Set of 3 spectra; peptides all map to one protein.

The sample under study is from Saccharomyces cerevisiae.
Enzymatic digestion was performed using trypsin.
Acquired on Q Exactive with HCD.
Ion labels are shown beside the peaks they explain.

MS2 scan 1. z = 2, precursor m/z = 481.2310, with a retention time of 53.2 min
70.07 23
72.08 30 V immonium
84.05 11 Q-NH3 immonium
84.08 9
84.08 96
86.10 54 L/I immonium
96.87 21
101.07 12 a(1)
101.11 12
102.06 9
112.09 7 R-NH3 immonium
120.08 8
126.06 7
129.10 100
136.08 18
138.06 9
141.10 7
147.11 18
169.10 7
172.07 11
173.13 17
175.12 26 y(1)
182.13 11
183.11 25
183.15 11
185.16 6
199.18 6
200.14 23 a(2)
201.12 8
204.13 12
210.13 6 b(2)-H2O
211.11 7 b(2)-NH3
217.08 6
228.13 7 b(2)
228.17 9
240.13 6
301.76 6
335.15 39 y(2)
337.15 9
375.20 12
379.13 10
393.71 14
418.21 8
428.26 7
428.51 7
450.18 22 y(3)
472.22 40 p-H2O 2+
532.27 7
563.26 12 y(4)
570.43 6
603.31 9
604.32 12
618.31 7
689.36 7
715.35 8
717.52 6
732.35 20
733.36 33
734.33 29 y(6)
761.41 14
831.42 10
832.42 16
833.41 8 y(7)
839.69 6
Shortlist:
  QVGNIDC(cam)R (almost certain, 99%)
Probably mixed in: KVELDAER [z=2] - 228.17 b(2), 375.20 y(3), 603.31 y(5), 732.35 y(6), 831.42 y(7)

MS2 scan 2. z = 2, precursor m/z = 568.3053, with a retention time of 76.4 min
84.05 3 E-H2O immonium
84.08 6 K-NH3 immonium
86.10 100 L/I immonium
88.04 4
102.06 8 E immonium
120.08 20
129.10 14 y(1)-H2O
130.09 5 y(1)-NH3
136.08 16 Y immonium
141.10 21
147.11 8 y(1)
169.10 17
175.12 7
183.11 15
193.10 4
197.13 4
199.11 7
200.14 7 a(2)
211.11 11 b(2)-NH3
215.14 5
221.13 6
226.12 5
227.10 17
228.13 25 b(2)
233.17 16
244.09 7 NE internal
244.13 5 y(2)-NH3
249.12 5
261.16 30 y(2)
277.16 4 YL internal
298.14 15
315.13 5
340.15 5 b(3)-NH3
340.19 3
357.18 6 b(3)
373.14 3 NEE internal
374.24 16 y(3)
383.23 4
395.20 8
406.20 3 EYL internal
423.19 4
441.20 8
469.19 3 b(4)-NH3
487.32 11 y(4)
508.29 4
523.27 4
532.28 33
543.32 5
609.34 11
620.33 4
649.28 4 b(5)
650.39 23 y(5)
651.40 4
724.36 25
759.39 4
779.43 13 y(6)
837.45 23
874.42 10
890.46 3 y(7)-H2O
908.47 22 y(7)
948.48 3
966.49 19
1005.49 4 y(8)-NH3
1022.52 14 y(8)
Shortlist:
  LNEEYLINK (almost certain, 99%)

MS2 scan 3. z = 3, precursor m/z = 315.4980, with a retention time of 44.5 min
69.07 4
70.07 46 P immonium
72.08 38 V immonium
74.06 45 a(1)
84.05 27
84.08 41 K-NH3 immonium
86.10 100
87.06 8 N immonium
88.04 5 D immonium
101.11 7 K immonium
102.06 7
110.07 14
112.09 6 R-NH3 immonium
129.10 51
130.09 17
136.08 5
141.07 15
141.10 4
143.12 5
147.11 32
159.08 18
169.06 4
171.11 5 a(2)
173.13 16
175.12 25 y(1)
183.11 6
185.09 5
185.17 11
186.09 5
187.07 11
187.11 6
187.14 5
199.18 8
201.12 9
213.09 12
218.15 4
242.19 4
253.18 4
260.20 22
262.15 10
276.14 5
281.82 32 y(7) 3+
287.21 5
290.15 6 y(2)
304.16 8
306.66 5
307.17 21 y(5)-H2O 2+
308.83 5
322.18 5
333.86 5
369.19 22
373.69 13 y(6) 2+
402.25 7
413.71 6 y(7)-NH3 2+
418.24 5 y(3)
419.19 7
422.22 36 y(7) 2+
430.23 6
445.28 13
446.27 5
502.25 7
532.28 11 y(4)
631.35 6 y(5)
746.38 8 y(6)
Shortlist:
  TPDVNKDR (almost certain, 99%)

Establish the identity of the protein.
Periodic tryptophan protein 2 (PWP2, P25635).

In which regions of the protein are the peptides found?
TPDVNKDR (124-131), QVGNIDCR (549-556), LNEEYLINK (745-753).

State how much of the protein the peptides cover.
Residues covered: 25; residues in the protein: 923; coverage: 3%.